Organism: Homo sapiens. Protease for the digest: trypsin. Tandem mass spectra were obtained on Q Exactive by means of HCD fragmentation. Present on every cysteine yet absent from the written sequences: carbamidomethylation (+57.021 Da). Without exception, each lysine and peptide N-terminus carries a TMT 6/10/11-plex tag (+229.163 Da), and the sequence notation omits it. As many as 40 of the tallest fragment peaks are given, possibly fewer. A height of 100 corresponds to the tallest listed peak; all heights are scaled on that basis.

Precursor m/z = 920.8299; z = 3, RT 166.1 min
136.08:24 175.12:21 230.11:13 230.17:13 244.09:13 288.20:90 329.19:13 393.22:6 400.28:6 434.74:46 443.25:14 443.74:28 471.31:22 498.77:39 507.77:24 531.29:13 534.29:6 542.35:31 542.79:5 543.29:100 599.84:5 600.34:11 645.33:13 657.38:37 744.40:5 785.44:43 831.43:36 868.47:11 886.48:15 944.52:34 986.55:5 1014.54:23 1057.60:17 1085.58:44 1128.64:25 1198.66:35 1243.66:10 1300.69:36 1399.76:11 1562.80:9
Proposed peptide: GLAADQTQALYVGDAILSVNGADLR
Probability: 99%
Mods: only the fixed ones; Elemental formula: C117[13C]4H199N32[15N]O40; Organism: Homo sapiens; Measured neutral mass: 2759.468 Da; Residues whose order the peaks leave open: G1-L2, G21-D23
Fragment annotation: 175.12 = y1 | 288.20 = y2 | 531.29 = y5 | 645.33 = y6 | 744.40 = y7 | 831.43 = y8 | 944.52 = y9 | 1057.60 = y10 | 1128.64 = y11 | 1243.66 = y12 | 1300.69 = y13 | 1399.76 = y14 | 1562.80 = y15 | 400.28 = b2 | 471.31 = b3 | 542.35 = b4 | 657.38 = b5 | 785.44 = b6 | 886.48 = b7 | 1014.54 = b8 | 1085.58 = b9 | 1198.66 = b10 | 868.47 = b7-H2O | 986.55 = a8 | 230.11 = int. QT | 244.09 = int. DQ | 136.08 = Y immonium | 230.17 = intact tag